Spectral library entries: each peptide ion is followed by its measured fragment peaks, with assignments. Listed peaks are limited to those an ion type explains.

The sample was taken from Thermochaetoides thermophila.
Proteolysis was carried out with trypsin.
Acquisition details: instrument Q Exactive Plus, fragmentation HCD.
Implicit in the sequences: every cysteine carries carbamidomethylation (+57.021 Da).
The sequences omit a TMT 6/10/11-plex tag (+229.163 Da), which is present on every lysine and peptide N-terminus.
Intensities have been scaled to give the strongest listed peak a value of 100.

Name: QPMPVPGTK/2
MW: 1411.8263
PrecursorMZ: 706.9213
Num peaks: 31
169.133 3 int. PV-CO
197.128 2 int. PV
201.105 3 int. PM-CO
229.100 5 int. PM
230.169 33 tag ion
316.201 5 y4^2+
326.153 3 int. PMP
330.233 26 a1
358.228 73 b1
376.274 10 y1
414.263 2 y6^2+
425.220 3 int. PMPV
455.280 7 b2
477.322 6 y2
528.307 2 y8^2+
534.343 2 y3
558.325 8 a3
586.321 21 b3
613.385 2 y4-H2O
631.396 100 y4
697.914 2 parent-H2O^2+
698.407 7 parent-NH3^2+
698.910 7 parent-NH3^2+ M+1
730.465 5 y5
754.450 9 a5
765.412 2 b5-NH3
782.442 19 b5
827.518 39 y6
862.464 5 b6-NH3
958.560 5 y7
1055.610 49 y8
Conf.: 99%

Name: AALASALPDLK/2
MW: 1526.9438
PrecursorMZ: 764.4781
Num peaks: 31
213.087 2 int. PD
230.170 45 tag ion
273.212 10 a1
301.206 24 b1
344.249 6 a2
372.244 36 b2
376.274 26 y1
457.334 7 a3
485.327 41 b3
489.359 77 y2
528.369 4 a4
556.364 38 b4
604.387 3 y3
615.400 2 a5
625.384 4 b5-H2O
643.397 32 b5
686.438 5 a6
696.422 15 b6-H2O
701.438 100 y4
714.433 54 b6
755.474 9 parent-H2O^2+
799.521 5 a7
814.523 19 y5
827.518 70 b7
885.559 16 y6
972.591 31 y7
1039.597 35 b9
1043.627 29 y8
1152.678 4 b10
1156.710 15 y9
1227.749 11 y10
Conf.: 99%

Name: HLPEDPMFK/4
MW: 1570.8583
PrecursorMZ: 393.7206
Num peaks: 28
104.053 16 M immonium
120.081 57 F immonium
199.107 3 int. PE-CO
227.102 6 int. PE
230.170 22 tag ion
240.660 3 b2^2+
262.175 2 y2^2+
289.186 4 b3^2+
324.118 8 int. PED-H2O
339.233 8 a1
342.129 49 int. PED
353.707 11 b4^2+
359.248 2 y1-NH3
367.228 59 b1
376.275 80 y1
402.215 7 b5-H2O^2+
411.220 80 b5^2+
439.182 9 int. PEDP
452.317 9 a2
455.213 4 int. LPED
459.747 8 b6^2+
480.312 100 b2
523.343 92 y2
654.384 2 y3
678.413 2 a4
706.408 5 b4
803.425 3 b5-H2O
821.435 44 b5
Conf.: 99%

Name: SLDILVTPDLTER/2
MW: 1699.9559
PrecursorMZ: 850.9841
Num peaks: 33
158.092 4 y1-NH3
175.119 34 y1
213.087 7 int. PD
230.170 45 tag ion
231.097 4 int. TE
287.134 4 y2-NH3
289.206 8 a1
317.202 23 b1
326.170 6 int. PDL
388.182 5 y3-NH3
402.290 6 a2
405.207 4 y3
430.285 14 b2
501.267 3 y4-NH3
518.292 68 y4
545.312 100 b3
658.396 35 b4
713.344 8 y6-NH3
730.372 19 y6
771.480 51 b5
831.420 22 y7
841.979 11 parent-H2O^2+
842.479 18 parent-H2O^2+ M+1
870.548 41 b6
930.486 22 y8
953.590 7 b7-H2O
971.600 28 b7
1043.571 26 y9
1156.656 44 y10
1183.671 16 b9
1271.682 14 y11
1384.766 13 y12
1526.836 4 b12
Conf.: 99%

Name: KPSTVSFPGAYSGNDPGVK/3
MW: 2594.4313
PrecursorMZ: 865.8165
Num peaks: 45
120.080 3 F immonium
136.075 3 Y immonium
155.081 4 int. PG
226.118 8 int. PGA
230.170 8 tag ion
315.212 5 y4^2+
374.129 3 int. SGND
376.275 17 y1
389.181 4 int. SFPG
436.782 5 b4^2+
475.343 4 y2
476.211 2 int. PGAYS
486.317 11 b5^2+
520.828 9 b6-H2O^2+
529.833 35 b6^2+
532.364 8 y3
587.427 19 b1
594.361 10 b7-H2O^2+
603.367 27 b7^2+
629.417 100 y4
651.896 2 b8^2+
680.404 21 b9^2+
695.861 9 y12^2+
715.923 21 b10^2+
744.445 7 y5
797.453 6 b11^2+
840.971 4 b12^2+
858.487 4 y6
860.143 3 parent-NH3^3+
872.556 3 b4
915.508 13 y7
926.501 2 b14^2+
943.631 2 a5
971.626 7 b5
984.015 8 b15^2+
1002.540 16 y8
1040.649 3 b6-H2O
1058.660 17 b6
1165.601 8 y9
1177.733 10 a7
1187.718 5 b7-H2O
1205.728 18 b7
1293.660 4 y11
1390.713 9 y12
1430.842 3 b10
Conf.: 99%